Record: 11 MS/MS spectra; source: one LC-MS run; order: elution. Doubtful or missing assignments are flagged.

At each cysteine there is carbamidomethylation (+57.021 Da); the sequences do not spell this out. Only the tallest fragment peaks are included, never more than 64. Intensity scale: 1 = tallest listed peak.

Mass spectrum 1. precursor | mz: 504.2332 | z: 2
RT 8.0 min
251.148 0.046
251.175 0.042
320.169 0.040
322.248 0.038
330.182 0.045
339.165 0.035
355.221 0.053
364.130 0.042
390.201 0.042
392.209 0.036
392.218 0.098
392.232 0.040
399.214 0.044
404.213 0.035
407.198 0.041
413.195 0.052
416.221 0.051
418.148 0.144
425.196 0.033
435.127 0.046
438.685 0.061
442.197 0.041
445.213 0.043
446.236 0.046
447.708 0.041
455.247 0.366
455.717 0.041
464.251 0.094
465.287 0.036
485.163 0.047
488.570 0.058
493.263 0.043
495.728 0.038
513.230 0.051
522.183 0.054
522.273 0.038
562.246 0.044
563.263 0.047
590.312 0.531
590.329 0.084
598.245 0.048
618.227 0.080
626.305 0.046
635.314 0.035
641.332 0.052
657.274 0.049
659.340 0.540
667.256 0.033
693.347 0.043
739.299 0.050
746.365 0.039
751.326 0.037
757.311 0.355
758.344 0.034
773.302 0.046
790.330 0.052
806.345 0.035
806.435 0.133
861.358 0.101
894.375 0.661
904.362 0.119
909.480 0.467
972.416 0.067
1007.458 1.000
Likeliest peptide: LHS(ph)PTSSAK
Reliability: very high
Formula: C39H67N12O17P; Explained intensity: 59%; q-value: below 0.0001; Species: Homo sapiens; Residues whose order the peaks leave open: S6-A8
Peak identities: 251.148 (b2), 320.169 (b3-H3PO4), 392.218 (y4), 418.148 (b3), 438.685 (y8-H2O(2+)), 455.247 (precursor-H3PO4(2+)), 493.263 (y5), 495.728 (precursor-NH3(2+)), 590.312 (y6), 598.245 (b5-H2O), 659.340 (y7-H3PO4), 739.299 (y7-H2O), 757.311 (y7), 861.358 (b8), 894.375 (y8), 1007.458 (precursor)

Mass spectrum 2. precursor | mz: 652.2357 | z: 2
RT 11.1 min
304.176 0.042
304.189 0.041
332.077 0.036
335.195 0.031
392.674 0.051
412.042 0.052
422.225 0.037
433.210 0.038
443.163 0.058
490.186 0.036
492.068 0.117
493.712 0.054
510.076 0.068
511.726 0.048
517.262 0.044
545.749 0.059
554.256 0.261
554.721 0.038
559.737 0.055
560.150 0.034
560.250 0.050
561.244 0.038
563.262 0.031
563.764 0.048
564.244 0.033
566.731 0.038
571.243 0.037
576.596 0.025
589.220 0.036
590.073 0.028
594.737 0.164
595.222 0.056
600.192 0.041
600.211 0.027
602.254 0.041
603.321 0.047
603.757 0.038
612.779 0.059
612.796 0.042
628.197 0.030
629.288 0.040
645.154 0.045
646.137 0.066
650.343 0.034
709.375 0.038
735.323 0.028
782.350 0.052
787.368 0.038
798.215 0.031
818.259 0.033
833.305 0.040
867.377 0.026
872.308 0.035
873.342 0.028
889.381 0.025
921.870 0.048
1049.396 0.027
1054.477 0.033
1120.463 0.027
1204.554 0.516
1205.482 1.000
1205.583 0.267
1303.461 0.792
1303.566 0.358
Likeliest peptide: RFS(ph)EDS(ph)STSK
Reliability: moderate
Peak identities: 304.176 (b2), 335.195 (y3), 422.225 (y4), 589.220 (y5), 600.211 (b4), 735.323 (y7-H3PO4), 833.305 (y7), 1049.396 (y9-H3PO4), 1303.461 (precursor)

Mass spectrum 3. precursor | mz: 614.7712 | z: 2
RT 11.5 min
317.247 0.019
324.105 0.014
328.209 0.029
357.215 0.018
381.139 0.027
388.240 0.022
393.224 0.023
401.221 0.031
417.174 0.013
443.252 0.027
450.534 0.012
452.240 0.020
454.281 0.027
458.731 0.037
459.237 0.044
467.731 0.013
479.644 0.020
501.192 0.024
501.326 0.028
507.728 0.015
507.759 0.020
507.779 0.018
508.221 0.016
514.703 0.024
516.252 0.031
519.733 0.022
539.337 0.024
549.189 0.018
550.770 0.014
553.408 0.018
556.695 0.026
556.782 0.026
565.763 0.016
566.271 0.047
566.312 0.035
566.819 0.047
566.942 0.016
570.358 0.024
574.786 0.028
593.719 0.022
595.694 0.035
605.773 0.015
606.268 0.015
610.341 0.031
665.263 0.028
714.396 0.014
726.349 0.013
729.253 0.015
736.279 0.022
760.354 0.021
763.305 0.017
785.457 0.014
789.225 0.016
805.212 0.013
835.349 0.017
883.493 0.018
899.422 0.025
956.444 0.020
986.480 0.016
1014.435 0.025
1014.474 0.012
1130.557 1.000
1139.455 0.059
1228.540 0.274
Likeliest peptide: VDDSSGS(ph)IGRR
Reliability: low
Runners-up: VDDSS(ph)GSIGRR - very low; VDDS(ph)SGSIGRR - very low
These differ only in where the modification sits.
Species: Homo sapiens
Peak identities, assuming the first: 388.240 (y3), 401.221 (y8-H3PO4(2+)), 458.731 (y9-H3PO4(2+)), 501.326 (y4), 507.728 (y9(2+)), 516.252 (y10-H3PO4(2+)), 570.358 (y5-H3PO4), 605.773 (precursor-H2O(2+)), 606.268 (precursor-H2O(2+) isotope), 714.396 (y7-H3PO4), 899.422 (y8), 956.444 (b10-H3PO4), 1014.435 (y9)

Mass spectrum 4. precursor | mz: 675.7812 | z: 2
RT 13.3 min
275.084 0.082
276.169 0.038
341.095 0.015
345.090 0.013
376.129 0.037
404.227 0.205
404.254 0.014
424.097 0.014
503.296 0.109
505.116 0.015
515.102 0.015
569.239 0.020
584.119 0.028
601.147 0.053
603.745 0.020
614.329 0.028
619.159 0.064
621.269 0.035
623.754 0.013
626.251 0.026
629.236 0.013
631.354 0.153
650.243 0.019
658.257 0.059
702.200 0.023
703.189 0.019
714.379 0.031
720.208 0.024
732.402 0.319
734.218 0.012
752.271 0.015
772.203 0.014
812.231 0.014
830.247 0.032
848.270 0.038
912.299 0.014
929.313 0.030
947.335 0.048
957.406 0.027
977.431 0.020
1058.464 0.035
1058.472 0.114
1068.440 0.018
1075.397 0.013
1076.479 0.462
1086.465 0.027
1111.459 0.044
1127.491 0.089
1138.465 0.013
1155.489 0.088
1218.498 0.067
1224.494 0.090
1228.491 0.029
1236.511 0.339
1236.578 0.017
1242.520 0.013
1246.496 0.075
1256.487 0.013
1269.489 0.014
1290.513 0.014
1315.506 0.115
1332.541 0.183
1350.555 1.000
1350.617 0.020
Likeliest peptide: NCTY(ph)TQVQTR
Reliability: very high
Formula: C51H84N17O22PS; Explained intensity: 68%; Residues whose order the peaks leave open: T9-R10
Peak identities: 275.084 (b2), 276.169 (y2), 376.129 (b3), 404.227 (y3), 503.296 (y4), 505.116 (internal CTY(ph)), 601.147 (b4-H2O), 614.329 (y5-NH3), 619.159 (b4), 631.354 (y5), 702.200 (b5-H2O), 703.189 (b5-NH3), 720.208 (b5), 732.402 (y6), 848.270 (b6), 947.335 (b7), 1058.464 (y8-H2O), 1075.397 (b8), 1076.479 (y8), 1218.498 (y9-H2O), 1236.511 (y9), 1350.555 (precursor)

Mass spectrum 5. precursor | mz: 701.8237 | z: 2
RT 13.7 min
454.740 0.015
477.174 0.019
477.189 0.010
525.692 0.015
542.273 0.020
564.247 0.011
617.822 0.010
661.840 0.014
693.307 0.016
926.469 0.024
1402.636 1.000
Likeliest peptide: AGQERPSVTSY(ph)K
Reliability: low
Runners-up: AGQERPSVTS(ph)YK - very low
These differ only in where the modification sits.
Peak identities, assuming the first: 454.740 (b9-H2O(2+)), 477.174 (y3), 542.273 (b5), 693.307 (precursor-NH3(2+)), 926.469 (b9), 1402.636 (precursor)

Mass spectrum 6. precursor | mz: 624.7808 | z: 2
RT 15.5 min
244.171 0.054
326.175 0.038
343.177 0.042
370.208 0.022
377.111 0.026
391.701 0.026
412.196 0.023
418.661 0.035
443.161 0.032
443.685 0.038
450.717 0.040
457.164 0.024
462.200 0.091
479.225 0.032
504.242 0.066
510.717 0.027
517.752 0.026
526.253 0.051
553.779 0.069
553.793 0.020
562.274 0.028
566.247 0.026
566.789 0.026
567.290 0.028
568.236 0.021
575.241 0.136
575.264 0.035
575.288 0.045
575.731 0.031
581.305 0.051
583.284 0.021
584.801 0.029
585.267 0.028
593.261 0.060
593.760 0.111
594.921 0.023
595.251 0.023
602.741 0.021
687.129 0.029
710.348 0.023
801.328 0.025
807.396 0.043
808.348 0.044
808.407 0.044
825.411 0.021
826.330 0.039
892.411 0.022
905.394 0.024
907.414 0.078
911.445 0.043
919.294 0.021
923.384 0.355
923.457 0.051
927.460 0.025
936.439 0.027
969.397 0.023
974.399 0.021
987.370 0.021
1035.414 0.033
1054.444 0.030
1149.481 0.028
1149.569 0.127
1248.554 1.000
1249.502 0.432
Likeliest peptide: VPEPEGQTS(ph)PK
Reliability: moderate
Runners-up: VPEPEGQT(ph)SPK - very low
These differ only in where the modification sits.
Species: Homo sapiens
Peak identities, assuming the first: 326.175 (b3), 462.200 (y8(2+)), 526.253 (y10-H3PO4(2+)), 566.247 (y10-H2O(2+)), 575.241 (y10(2+)), 825.411 (y8-H3PO4), 826.330 (y7), 907.414 (b9-H3PO4), 923.384 (y8), 987.370 (b9-H2O), 1035.414 (y9-NH3), 1149.481 (y10), 1248.554 (precursor)

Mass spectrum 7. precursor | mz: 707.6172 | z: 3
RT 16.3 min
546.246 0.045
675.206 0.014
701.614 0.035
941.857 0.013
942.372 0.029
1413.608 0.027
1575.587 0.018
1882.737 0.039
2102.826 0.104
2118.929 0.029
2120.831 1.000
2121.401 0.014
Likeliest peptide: THTGERPYY(ph)CTEPGCGR
Reliability: very low
Runners-up: THTGERPY(ph)YCTEPGCGR - very low
These differ only in where the modification sits.
Peak identities, assuming the first: 546.246 (y5), 701.614 (precursor-H2O(3+)), 941.857 (y15(2+)), 1575.587 (b12), 1882.737 (y15), 2120.831 (precursor)

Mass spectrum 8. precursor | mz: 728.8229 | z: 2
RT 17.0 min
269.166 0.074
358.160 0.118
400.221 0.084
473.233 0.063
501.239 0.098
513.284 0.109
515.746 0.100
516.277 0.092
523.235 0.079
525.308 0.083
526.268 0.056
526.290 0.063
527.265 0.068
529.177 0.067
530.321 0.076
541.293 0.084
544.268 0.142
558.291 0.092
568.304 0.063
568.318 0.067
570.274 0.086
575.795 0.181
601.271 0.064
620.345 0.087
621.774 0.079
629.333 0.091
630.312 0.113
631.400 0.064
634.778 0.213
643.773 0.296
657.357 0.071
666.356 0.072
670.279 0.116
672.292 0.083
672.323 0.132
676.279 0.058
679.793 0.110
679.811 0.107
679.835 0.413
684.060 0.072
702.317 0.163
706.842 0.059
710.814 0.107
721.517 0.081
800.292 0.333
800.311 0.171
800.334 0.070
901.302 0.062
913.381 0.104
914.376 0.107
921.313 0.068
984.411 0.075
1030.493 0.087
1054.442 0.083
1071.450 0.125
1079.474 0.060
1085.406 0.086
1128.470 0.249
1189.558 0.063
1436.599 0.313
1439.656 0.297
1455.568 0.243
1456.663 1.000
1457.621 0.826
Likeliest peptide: VASAGSAISNAS(ph)GER
Reliability: high
Runners-up: VASAGSAIS(ph)NASGER - very low
These differ only in where the modification sits.
Formula: C54H94N19O26P; Explained intensity: 32%; Species: Homo sapiens; Residues whose order the peaks leave open: V1-A2, S3-A4, S9-R15
Peak identities, assuming the first: 473.233 (b6), 501.239 (y5-H3PO4), 515.746 (y11-H3PO4(2+)), 516.277 (a7), 526.268 (b7-H2O), 544.268 (b7), 630.312 (y14-H3PO4(2+)), 634.778 (y13-H2O(2+)), 643.773 (y13(2+)), 657.357 (b8), 670.279 (y14-H2O(2+)), 679.835 (precursor-H3PO4(2+)), 702.317 (y7-H3PO4), 800.292 (y7), 913.381 (y8), 984.411 (y9), 1030.493 (y11-H3PO4), 1071.450 (y10), 1128.470 (y11)

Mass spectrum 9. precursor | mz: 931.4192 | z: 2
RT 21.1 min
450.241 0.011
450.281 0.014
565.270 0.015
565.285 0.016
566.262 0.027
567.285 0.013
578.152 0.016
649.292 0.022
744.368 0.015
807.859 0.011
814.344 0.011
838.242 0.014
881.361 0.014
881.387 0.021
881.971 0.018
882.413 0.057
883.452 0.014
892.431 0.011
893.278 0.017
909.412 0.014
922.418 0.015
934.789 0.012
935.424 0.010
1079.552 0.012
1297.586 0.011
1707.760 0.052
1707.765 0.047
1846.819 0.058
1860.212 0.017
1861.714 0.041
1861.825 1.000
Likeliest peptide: GPPPTDPY(ph)GRPPPYDR
Reliability: high
Formula: C81H117N22O27P; Explained intensity: 13%; Species: Homo sapiens; Residues whose order the peaks leave open: G1-P2, P3-T5, P7-R10, P11-R16
Peak identities: 450.241 (b5), 565.270 (b6), 649.292 (y10(2+)), 744.368 (y6), 882.413 (precursor-H3PO4(2+)), 883.452 (y7-NH3), 922.418 (precursor-H2O(2+)), 1297.586 (y10), 1707.760 (y14)

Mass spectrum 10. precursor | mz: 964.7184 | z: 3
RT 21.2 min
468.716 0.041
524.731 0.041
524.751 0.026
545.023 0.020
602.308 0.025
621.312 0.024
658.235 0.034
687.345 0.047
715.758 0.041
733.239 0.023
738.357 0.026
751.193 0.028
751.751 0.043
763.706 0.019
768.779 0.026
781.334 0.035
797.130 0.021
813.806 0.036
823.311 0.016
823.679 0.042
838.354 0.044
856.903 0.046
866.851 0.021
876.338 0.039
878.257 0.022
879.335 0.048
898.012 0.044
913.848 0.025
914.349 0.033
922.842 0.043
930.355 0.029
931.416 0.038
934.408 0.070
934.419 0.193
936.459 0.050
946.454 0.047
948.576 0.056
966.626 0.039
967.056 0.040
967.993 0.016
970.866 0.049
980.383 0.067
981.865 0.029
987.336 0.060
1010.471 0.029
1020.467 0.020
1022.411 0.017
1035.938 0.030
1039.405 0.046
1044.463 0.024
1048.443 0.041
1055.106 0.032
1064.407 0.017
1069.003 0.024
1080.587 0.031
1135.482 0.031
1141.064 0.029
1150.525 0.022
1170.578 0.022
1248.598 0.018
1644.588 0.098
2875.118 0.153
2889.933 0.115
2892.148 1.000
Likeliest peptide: RGPNY(ph)TSGY(ph)GTNSELSNPSETESER
Reliability: low
Peak identities: 524.731 (y9(2+)), 781.334 (y14-NH3(2+)), 879.335 (b15(2+)), 913.848 (b16-H2O(2+)), 914.349 (b16-NH3(2+)), 922.842 (b16(2+)), 934.408 (y8), 970.866 (b17-H2O(2+)), 981.865 (y17-NH3(2+)), 1048.443 (y9), 1135.482 (y10), 1644.588 (b14)

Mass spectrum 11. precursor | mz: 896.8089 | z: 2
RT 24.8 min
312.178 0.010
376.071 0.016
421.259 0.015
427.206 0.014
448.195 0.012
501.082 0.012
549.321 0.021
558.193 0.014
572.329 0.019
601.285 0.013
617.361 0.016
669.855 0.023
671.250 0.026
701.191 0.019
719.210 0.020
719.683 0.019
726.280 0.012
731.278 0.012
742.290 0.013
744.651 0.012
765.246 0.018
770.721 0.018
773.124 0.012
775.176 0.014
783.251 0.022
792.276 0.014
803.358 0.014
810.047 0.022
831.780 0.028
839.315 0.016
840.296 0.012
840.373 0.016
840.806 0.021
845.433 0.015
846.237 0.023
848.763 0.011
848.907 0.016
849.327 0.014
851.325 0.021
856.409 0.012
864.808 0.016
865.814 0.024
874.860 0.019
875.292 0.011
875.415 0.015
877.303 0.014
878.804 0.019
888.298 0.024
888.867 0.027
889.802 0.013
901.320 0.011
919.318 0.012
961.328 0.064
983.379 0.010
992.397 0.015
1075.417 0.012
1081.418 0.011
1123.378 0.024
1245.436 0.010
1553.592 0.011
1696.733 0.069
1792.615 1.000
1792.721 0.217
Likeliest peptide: DLSY(ph)CLSGM(ox)Y(ph)DHR
Reliability: moderate
Runners-up: DLSY(ph)CLS(ph)GM(ox)YDHR - very low
These differ only in where the modification sits.
Species: Homo sapiens
Peak identities, assuming the first: 312.178 (y2), 427.206 (y3), 701.191 (b5-H2O), 719.210 (b5), 864.808 (precursor-CH4SO(2+)), 888.298 (precursor-NH3(2+)), 901.320 (b7-H2O), 919.318 (b7), 961.328 (y7), 1123.378 (b9), 1792.615 (precursor)

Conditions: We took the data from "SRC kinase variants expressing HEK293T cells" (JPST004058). This sample is of Homo sapiens origin. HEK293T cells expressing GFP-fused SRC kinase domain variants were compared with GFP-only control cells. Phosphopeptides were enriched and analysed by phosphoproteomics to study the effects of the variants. The sample: strain: HEK293T; material: cell lysate; extract: TiO2 phosphopeptide enrichment. Proteolysis was carried out with trypsin.